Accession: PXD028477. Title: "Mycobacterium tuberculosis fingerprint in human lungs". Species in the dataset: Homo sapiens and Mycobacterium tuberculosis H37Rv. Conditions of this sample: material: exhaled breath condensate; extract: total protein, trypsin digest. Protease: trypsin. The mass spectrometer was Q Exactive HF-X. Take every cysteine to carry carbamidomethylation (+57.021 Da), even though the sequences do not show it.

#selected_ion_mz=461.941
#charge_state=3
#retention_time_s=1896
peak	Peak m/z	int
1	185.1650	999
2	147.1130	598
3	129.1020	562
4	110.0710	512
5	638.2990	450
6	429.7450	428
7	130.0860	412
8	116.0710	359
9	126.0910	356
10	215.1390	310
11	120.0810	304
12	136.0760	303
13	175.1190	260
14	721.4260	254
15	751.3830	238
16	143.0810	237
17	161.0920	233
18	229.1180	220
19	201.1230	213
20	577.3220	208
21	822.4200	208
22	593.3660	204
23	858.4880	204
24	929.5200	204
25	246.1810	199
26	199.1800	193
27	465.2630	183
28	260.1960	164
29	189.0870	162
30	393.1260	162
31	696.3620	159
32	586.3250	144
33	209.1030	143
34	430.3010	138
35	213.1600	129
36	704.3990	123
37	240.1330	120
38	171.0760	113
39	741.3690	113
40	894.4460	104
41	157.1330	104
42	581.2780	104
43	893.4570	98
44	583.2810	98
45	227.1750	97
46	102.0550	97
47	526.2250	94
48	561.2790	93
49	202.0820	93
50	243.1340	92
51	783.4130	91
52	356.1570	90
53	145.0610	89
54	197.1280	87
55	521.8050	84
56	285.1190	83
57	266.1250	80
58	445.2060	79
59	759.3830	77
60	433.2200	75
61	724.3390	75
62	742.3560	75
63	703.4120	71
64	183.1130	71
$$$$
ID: LVELAHQYK(ac)LK (confidence 90%)
Modifications: acetylation on K9; Elemental formula: C65H106N16O17; Share of listed intensity explained: 58%; Bonds covered: 9 of 10; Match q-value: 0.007; Neutral mass: 1382.801 Da
Peak assignments:
185.1650	a2
147.1130	y1
129.1020	y1-H2O
110.0710	H immonium
429.7450	y6++
130.0860	y1-NH3
126.0910	K(ac)-NH3 immonium
215.1390	internal EL-CO
136.0760	Y immonium
721.4260	y5
229.1180	internal VE
201.1230	internal VE-CO
577.3220	y9-H2O++
593.3660	y4
858.4880	y6
929.5200	y7
465.2630	y7++
260.1960	y2
586.3250	y9++
209.1030	internal AH
430.3010	y3
213.1600	b2
704.3990	y5-NH3
102.0550	E immonium
243.1340	internal EL
521.8050	y8++
266.1250	internal HQ